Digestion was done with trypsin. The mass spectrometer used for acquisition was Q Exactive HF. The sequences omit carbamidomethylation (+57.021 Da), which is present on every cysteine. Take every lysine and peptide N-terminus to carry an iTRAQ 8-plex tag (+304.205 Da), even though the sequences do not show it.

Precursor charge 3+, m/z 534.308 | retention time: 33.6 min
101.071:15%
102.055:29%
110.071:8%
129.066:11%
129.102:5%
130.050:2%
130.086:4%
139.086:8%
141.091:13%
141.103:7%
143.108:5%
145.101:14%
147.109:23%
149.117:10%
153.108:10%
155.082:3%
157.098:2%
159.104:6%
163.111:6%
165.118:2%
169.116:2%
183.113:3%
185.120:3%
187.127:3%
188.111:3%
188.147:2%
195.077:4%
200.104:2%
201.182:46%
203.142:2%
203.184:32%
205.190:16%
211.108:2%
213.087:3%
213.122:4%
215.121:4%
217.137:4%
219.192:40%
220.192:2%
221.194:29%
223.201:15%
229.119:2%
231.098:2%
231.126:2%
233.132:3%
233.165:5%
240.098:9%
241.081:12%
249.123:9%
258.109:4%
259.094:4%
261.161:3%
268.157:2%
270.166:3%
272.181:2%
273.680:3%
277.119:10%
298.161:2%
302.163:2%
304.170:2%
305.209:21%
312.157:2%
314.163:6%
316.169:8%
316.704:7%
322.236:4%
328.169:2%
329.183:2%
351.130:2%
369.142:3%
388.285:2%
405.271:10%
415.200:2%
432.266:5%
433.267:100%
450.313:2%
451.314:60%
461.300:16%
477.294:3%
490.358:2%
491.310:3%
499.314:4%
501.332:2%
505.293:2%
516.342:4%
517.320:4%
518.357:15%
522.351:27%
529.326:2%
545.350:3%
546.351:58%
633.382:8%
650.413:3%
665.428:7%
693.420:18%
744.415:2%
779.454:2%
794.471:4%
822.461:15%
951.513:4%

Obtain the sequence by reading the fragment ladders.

Converting the precursor at m/z 534.308 (3+) to neutral mass gives 1599.902 Da.

The y series goes from the C-terminus, and its starting value is water plus a proton (19.018):
y1 451.314: +432.296 = K(+304.21)
y2 522.351: +71.037 = A
y3 650.413: +128.062 = Q
y4 779.454: +129.041 = E
The whole peptide (MH+) lies 821.46 above the last y ion, matching a stretch that the mass alone does not identify

Here is the b series, read from the N-terminus and starting from a proton (1.007):
b1 433.267: +432.260 = Q with the terminal +304.21
b2 546.351: +113.084 = L/I
b3 693.420: +147.069 = F
b4 822.461: +129.041 = E
b5 951.513: +129.052 = E
The gap from the last b ion to the whole peptide (MH+, less water) is 631.39, which corresponds to a stretch that the mass alone does not identify

The matching peptide is QLFEEQAK; 1599.908 Da is its calculated mass. Caveat: nothing in these steps tells L from I.

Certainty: 99%
Peaks accounted for:
y1	451.314
y2	522.351
y3	650.413
y4	779.454
b1	433.267
b2	546.351
b3	693.420
b4	822.461
b5	951.513
y3-NH3	633.382
b2-NH3	529.326
a1	405.271
a2	518.357
a3	665.428
a4	794.471
immonium Q	101.071
immonium E	102.055
cleaved tag	305.209